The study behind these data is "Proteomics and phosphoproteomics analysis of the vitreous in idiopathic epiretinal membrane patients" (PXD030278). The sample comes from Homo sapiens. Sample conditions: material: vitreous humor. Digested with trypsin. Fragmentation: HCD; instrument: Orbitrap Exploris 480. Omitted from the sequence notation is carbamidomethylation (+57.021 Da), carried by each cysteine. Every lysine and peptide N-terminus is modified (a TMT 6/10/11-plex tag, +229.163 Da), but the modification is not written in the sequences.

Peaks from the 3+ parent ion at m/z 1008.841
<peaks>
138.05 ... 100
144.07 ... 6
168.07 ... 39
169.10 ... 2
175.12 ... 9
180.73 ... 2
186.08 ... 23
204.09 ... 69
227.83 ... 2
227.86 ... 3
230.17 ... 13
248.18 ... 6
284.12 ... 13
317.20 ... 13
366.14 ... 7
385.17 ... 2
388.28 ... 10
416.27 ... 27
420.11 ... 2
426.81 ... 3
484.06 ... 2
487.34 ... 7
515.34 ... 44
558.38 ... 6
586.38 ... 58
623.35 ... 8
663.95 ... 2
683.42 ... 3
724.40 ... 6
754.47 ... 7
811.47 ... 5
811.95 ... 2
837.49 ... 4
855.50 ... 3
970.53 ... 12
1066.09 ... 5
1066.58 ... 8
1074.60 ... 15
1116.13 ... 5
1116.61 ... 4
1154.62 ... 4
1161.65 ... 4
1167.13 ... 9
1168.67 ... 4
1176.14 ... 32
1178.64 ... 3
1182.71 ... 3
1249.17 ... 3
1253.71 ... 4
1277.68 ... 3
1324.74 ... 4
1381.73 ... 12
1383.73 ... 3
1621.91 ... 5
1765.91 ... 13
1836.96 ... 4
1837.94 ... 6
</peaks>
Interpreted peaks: 175.12: y1, 623.35: y5, 724.40: y6, 837.49: y7, 1178.64: y11, 317.20: b1, 416.27: b2, 515.34: b3, 586.38: b4, 683.42: b5, 754.47: b6, 855.50: b7, 970.53: b8, 1161.65: y11-NH3, 1066.58: b10-H2O, 388.28: a2, 487.34: a3, 558.38: a4, 138.05: HexNAc fragment oxonium, 144.07: HexNAc fragment oxonium, 168.07: HexNAc-2H2O oxonium, 186.08: HexNAc-H2O oxonium, 204.09: HexNAc oxonium, 366.14: HexHexNAc oxonium, 1074.60: Y0++, 1176.14: Y1++, 1249.17: Y1+Fuc++, 1277.68: Y2++, 169.10: internal-AP, 385.17: internal-PATD, 230.17: cleaved tag
Proposed sequence: SVVAPATDGGLN(HexNAc2Hex2Fuc1)LTSTFLR
Confidence in the match: high, 90%
Also possible: n/a
PTMs: an N-glycan of composition HexNAc2Hex2Fuc1 on N12
Bonds covered: 12 of 18
Residues the ladder does not order: G9-N12, S15-L18